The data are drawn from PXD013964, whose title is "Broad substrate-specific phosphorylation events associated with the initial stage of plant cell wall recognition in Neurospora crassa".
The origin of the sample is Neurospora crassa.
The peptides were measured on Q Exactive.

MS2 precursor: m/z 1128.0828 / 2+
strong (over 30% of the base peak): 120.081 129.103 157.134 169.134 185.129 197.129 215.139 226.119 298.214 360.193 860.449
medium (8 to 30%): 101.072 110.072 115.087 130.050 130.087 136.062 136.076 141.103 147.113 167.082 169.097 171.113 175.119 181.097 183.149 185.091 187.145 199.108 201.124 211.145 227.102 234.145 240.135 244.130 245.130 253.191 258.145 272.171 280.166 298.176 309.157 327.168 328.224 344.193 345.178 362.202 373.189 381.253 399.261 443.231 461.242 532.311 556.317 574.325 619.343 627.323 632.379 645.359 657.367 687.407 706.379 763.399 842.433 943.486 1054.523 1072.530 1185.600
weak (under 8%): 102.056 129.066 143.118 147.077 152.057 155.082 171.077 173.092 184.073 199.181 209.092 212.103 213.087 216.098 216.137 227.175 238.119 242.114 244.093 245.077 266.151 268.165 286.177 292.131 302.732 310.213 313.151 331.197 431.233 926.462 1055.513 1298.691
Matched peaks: 147.113 y1, 234.145 y2, 362.202 y3, 532.311 y5, 619.343 y6, 706.379 y7, 763.399 y8, 860.449 y9, 185.129 b2, 298.214 b3, 399.261 b4, 129.103 y1-H2O, 130.087 y1-NH3, 216.137 y2-H2O, 344.193 y3-H2O, 345.178 y3-NH3, 842.433 y9-H2O, 943.486 y10-H3PO4, 1072.530 y11-H3PO4, 1298.691 y13-H3PO4, 381.253 b4-H2O, 157.134 a2, 240.135 SGL-H2O internal, 242.114 PGS internal, 258.145 SGL internal, 280.166 TPV-H2O internal, 298.176 TPV internal, 310.213 LIT-H2O internal, 328.224 LIT internal, 360.193 PVY internal, 461.242 TPVY internal, 574.325 PVYTL internal, 687.407 PVYTLL internal, 101.072 Q immonium, 102.056 E immonium, 136.076 Y immonium
Assignment: ALITPVYTLLET(ph)PGSSGLQSK
Reliability: 98%
Modifications: phosphorylation on T12 | Calculated mass: 2254.1498 Da | Precursor error: +0.6 ppm | Cleavages seen: 11 of 20 | Precursor neutral mass: 2254.151 Da | Residues the ladder does not order: A1-L2, P5-T12, G17-L18